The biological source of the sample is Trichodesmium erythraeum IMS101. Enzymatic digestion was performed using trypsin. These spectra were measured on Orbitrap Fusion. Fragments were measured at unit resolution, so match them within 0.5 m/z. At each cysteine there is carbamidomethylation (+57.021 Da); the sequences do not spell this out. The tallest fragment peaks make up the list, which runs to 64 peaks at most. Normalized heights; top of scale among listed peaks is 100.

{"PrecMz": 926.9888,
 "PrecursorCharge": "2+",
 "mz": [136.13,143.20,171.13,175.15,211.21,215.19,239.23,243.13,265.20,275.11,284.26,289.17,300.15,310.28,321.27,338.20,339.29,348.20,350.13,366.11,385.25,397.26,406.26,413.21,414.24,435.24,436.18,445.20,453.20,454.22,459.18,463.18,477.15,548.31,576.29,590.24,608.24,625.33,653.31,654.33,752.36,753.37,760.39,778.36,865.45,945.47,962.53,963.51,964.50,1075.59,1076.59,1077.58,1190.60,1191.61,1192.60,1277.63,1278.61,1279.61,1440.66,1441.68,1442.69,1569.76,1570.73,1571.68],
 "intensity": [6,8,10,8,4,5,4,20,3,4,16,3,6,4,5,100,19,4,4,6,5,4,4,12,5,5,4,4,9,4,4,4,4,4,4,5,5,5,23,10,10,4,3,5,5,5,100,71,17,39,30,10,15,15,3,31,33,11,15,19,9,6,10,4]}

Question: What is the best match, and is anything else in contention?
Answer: GIIEYSDLPLVSIDYR
Confidence in the match: very high, 99%
Alternatives: n/a

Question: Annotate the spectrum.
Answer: 136.13 -> imm. Y | 143.20 -> a2 | 171.13 -> b2 | 175.15 -> y1 | 284.26 -> b3 | 321.27 -> y2-17 | 338.20 -> y2 | 385.25 -> a4 | 413.21 -> b4 | 414.24 -> b4 iso1 | 435.24 -> y3-18 | 453.20 -> y3 | 576.29 -> b5 | 653.31 -> y5 | 654.33 -> y5 iso1 | 752.36 -> y6 | 753.37 -> y6 iso1 | 760.39 -> b7-18 | 778.36 -> b7 | 865.45 -> y7 | 945.47 -> y8-17 | 962.53 -> y8 | 963.51 -> y8 iso1 | 1075.59 -> y9 | 1076.59 -> y9 iso1 | 1190.60 -> y10 | 1277.63 -> y11 | 1440.66 -> y12 | 1569.76 -> y13

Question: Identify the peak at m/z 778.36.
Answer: The peak at m/z 778.36 belongs to b7, i.e. the first 7 residues (GIIEYSD), charge 1+.